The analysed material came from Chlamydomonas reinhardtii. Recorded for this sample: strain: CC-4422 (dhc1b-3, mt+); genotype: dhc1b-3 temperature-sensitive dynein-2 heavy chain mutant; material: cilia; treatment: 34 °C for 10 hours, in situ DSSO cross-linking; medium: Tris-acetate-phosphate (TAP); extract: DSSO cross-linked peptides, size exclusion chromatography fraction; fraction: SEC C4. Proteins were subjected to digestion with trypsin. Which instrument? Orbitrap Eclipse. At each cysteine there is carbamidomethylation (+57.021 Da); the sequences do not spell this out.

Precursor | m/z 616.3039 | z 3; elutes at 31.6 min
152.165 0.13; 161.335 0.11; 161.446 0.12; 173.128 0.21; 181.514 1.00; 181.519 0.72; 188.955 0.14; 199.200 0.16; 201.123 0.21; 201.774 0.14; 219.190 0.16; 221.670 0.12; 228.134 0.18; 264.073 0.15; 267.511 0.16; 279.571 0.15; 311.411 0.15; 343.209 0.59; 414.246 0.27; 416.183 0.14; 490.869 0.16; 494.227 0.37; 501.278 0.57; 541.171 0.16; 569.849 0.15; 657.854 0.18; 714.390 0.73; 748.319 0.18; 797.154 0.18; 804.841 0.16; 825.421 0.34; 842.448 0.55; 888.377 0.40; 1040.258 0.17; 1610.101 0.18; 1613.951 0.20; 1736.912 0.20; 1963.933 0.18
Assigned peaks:
173.13: a2
201.12: b2
228.13: VQ internal
343.21: y3
414.25: y4
501.28: y5
714.39: y7
748.32: b7
825.42: y8-NH3
842.45: y8
888.38: b9-H2O
Suggested sequence: ISDAMETGTVQVNSAPAR
Probability: 0.90
Also possible: n/a
Formula: C75H127N23O29S
Calculated monoisotopic mass: 1845.8891 Da
Intensity explained: 42%
Source protein: NADP-dependent glyceraldehyde-3-phosphate dehydrogenase (CHLRE_12g556600v5, A0A2K3D5S6)
Position in protein: 436-453
Organism: Chlamydomonas reinhardtii
Precursor neutral mass: 1845.890 Da
Residues the ladder does not order: I1-S2, D3-T7, G8-V10, V12-N13, P16-R18